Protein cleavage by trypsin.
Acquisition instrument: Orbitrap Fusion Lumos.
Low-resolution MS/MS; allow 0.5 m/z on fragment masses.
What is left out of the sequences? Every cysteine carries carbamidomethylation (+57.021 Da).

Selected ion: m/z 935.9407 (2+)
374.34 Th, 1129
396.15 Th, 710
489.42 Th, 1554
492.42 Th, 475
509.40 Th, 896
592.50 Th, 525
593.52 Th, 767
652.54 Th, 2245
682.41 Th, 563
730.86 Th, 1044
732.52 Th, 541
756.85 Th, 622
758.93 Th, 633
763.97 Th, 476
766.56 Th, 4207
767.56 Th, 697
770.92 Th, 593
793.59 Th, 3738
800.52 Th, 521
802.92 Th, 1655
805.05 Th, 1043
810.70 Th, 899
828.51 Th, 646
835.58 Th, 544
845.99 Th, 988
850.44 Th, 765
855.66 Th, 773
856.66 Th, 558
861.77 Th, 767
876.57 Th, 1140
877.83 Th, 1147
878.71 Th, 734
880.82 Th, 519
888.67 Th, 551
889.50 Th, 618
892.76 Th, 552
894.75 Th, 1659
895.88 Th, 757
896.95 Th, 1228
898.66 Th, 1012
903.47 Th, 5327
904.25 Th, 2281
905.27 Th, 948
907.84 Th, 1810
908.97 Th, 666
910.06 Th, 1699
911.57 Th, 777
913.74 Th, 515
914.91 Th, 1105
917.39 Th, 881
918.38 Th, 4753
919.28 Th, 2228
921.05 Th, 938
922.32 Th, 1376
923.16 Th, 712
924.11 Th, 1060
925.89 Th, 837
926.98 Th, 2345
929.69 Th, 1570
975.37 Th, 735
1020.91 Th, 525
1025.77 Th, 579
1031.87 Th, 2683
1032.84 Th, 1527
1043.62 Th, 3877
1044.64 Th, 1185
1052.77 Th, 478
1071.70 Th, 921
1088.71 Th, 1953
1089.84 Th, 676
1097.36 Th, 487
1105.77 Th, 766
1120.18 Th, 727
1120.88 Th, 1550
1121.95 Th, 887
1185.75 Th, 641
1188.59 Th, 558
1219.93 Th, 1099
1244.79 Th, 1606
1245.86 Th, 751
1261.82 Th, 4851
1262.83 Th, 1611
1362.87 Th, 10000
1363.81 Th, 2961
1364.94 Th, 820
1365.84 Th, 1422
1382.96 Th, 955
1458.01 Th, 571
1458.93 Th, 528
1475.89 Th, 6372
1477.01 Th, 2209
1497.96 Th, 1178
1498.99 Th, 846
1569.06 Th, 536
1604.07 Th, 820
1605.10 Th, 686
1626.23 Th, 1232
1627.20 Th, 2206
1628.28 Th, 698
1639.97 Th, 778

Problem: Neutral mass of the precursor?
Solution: 1869.867 Da, which is the difference m/z − 1.00728 multiplied by 2.

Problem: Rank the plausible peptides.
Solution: GPLQLTW(+31.99)NYNYDAAGR
Confidence: strong

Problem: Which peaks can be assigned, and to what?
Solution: 374.34 [y4]; 489.42 [y5]; 492.42 [b5-NH3]; 509.40 [b5]; 592.50 [b6-H2O]; 593.52 [b6-NH3]; 652.54 [y6]; 766.56 [y7]; 767.56 [y7 13C]; 793.59 [y13-H2O²⁺]; 810.70 [b7-H2O]; 828.51 [b7]; 907.84 [y15²⁺]; 911.57 [y8-H2O]; 926.98 [prec-H2O²⁺]; 929.69 [y8]; 1025.77 [y9-H2O]; 1043.62 [y9]; 1044.64 [y9 13C]; 1088.71 [b9-NH3]; 1089.84 [b9-NH3 13C]; 1105.77 [b9]; 1261.82 [y10]; 1262.83 [y10 13C]; 1362.87 [y11]; 1363.81 [y11 13C]; 1365.84 [b11-NH3]; 1382.96 [b11]; 1475.89 [y12]; 1477.01 [y12 13C]; 1497.96 [b12]; 1498.99 [b12 13C]; 1639.97 [b14]